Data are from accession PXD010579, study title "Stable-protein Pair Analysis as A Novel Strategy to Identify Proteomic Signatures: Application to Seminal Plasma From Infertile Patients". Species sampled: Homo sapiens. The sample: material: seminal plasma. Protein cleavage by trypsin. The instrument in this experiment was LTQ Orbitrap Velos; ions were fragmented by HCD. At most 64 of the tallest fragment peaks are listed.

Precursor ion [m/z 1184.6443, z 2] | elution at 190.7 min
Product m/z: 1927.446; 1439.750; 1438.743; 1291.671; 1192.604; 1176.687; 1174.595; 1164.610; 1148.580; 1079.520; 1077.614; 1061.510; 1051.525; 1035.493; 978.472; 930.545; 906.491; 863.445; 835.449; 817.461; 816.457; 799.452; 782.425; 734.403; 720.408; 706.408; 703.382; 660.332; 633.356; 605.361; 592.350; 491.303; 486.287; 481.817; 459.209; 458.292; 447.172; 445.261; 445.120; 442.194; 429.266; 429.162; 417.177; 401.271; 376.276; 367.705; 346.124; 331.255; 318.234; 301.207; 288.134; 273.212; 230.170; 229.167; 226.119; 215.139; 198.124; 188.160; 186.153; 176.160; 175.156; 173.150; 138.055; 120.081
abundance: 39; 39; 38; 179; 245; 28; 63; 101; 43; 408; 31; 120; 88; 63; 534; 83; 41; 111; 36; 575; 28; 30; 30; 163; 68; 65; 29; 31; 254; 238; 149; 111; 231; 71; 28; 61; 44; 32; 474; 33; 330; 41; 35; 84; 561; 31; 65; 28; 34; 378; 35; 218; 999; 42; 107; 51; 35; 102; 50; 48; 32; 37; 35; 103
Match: [TMT6plex]-AQGFTEDTIVFLPQTDK[TMT6plex] (prob. 0.99)
Mods: a TMT 6/10/11-plex tag on the N-terminus and a TMT 6/10/11-plex tag on K17
Elemental formula: C102[13C]8H172N22[15N]2O33
Error: +0.5 ppm
Intensity explained: 84%
Backbone bonds with an ion: 16 of 16
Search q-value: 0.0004
Species: Homo sapiens
Precursor neutral mass: 2367.274 Da
Stretches of unproven order: none
Fragment assignments:
ion	m/z
y1	376.28
y2	491.30
y3	592.35
y4	720.41
y5	817.46
y6	930.55
y7	1077.61
y8	1176.69
b1	301.21
b2	429.27
b3	486.29
b4	633.36
b5	734.40
b6	863.45
b7	978.47
b8	1079.52
b9	1192.60
b10	1291.67
b11	1438.74
y4-NH3	703.38
y5-H2O	799.45
b8-H2O	1061.51
b9-H2O	1174.60
a1	273.21
a2	401.27
a3	458.29
a4	605.36
a5	706.41
a6	835.45
a8	1051.53
a9	1164.61
internal-PQ-CO	198.12
internal-TI	215.14
internal-PQ	226.12
internal-TED	346.12
internal-PQTD	442.19
internal-TEDT	447.17
internal-EDTI	459.21
imm(F)	120.08
whole tag	230.17
b11 iso1	1439.75